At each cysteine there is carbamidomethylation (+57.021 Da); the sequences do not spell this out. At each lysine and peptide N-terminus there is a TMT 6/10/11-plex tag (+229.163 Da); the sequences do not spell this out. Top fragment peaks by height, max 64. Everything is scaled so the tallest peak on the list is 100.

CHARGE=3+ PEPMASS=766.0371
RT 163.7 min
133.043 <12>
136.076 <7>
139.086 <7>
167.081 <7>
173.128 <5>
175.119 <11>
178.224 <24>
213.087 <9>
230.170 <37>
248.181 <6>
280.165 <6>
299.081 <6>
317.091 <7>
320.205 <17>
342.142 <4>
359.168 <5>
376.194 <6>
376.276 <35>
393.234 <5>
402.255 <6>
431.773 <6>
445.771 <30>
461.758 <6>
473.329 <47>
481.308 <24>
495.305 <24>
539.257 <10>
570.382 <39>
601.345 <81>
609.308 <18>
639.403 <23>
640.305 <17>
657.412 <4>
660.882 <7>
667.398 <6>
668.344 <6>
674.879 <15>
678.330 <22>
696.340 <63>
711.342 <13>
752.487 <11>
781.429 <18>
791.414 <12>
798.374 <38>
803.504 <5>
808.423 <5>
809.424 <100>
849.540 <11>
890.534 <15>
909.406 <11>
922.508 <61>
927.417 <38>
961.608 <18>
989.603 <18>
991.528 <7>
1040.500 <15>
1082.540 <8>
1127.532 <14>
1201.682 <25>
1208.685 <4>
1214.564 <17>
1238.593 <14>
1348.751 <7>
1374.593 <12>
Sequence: YSESLLCSSLESATYSNR
ID confidence: 0.99
Elemental formula: C94[13C]4H155N24[15N]O36S
Theoretical neutral mass: 2295.0892 Da
Error: +0.1 ppm
Bonds covered: 15 of 17
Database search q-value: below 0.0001
Organism: Mus musculus
Stretches of unproven order: S2-E3, S16-N17
Interpreted peaks: immonium C(cam) = 133.043; immonium Y = 136.076; y1 = 175.119; whole tag = 230.170; y3-NH3 = 359.168; y3 = 376.194; b1 = 393.234; y4 = 539.257; b3 = 609.308; y5 = 640.305; a4 = 668.344; b4-H2O = 678.330; b4 = 696.340; y6 = 711.342; a5 = 781.429; b5-H2O = 791.414; y7 = 798.374; b5 = 809.424; y8-H2O = 909.406; b6 = 922.508; y8 = 927.417; y9 = 1040.500; b7 = 1082.540; y10 = 1127.532; y11 = 1214.564; b9-H2O = 1238.593; y12 = 1374.593

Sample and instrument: Source species: Mus musculus. Lysis, trypsin digestion, TMT labelling, pooling, Fe-NTA phosphopeptide enrichment; nanoLC C18 180 min gradient on Orbitrap Fusion Lumos, DDA with HCD MS2 in Orbitrap. Conditions of this sample: strain: mouse embryonic fibroblasts; material: cells; medium: 25 mM glucose medium; extract: Fe-NTA phosphopeptide enrichment; mixed genotypes: IRE1 knockout and IRE1 knockout with IRE1-HA re-expression. Enzyme used for proteolysis: trypsin. Acquisition details: instrument Orbitrap Fusion Lumos, fragmentation HCD.